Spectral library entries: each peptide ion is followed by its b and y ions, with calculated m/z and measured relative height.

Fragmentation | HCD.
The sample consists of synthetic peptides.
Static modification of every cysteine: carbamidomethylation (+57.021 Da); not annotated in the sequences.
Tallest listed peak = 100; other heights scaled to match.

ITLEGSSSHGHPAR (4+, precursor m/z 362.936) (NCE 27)
	561.258 100 = y11(2+)
	496.736 97 = y10(2+)
	215.139 63 = b2
	343.209 50 = y3
	175.119 35 = y1
	537.289 29 = y5
	381.194 14 = y7(2+)
	337.678 13 = y6(2+)
	424.710 13 = y8(2+)
	468.226 12 = y9(2+)
	412.202 11 = y12(3+)
	480.268 11 = y4

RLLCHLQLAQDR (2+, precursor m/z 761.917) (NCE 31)
	175.119 100 = y1
	1348.715 68 = b11
	1366.726 21 = y11
	461.258 18 = b7(2+)
	730.384 14 = y6
	674.861 11 = b11(2+)
	1105.630 11 = b9
	517.800 10 = b8(2+)
	793.450 10 = b6
	921.509 10 = b7
	553.319 9 = b9(2+)
	843.468 9 = y7
	617.348 9 = b10(2+)
	683.867 7 = y11(2+)
	980.527 7 = y8
	1253.642 7 = y10
	1034.593 7 = b8
	680.366 7 = b5
	1140.558 6 = y9
	489.242 5 = y4
	543.307 5 = b4
	602.326 5 = y5
	397.229 4 = b6(2+)
	418.204 4 = y3
	290.146 4 = y2
	570.783 3 = y9(2+)
	490.767 3 = y8(2+)
	627.325 3 = y10(2+)

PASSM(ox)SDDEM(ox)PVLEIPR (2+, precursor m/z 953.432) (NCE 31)
	823.504 100 = y7
	272.172 78 = y2
	385.256 57 = y3
	627.382 47 = y5
	514.298 35 = y4
	256.129 28 = b3
	169.097 26 = b2
	1416.667 19 = y12
	1099.582 19 = y9
	970.539 18 = y8
	807.283 17 = b8
	692.256 16 = b7
	1214.609 14 = y10
	1083.360 12 = b10
	1329.635 12 = y11
	936.325 11 = b9
	490.197 11 = b5
	175.119 9 = y1
	343.161 9 = b4
	1279.482 7 = b12
	726.451 6 = y6
	577.229 5 = b6
	1521.608 5 = b14
	1650.735 2 = y14
	1563.703 2 = y13
	869.387 2 = y15(2+)
	1392.566 2 = b13
	1737.767 2 = y15
	1634.692 2 = b15
	904.906 1 = y16(2+)

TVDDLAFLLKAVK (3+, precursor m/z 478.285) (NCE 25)
	616.866 100 = y11(2+)
	201.123 18 = b2
	666.400 10 = y12(2+)
	818.550 7 = y7
	501.839 7 = y9(2+)
	559.353 6 = y10(2+)
	889.587 6 = y8
	445.297 5 = y8(2+)
	671.481 4 = y6
	558.397 4 = y5
	147.113 4 = y1
	316.150 3 = b3
	317.218 2 = y3
	409.779 1 = y7(2+)
	431.177 1 = b4
	544.261 1 = b5
	246.181 1 = y2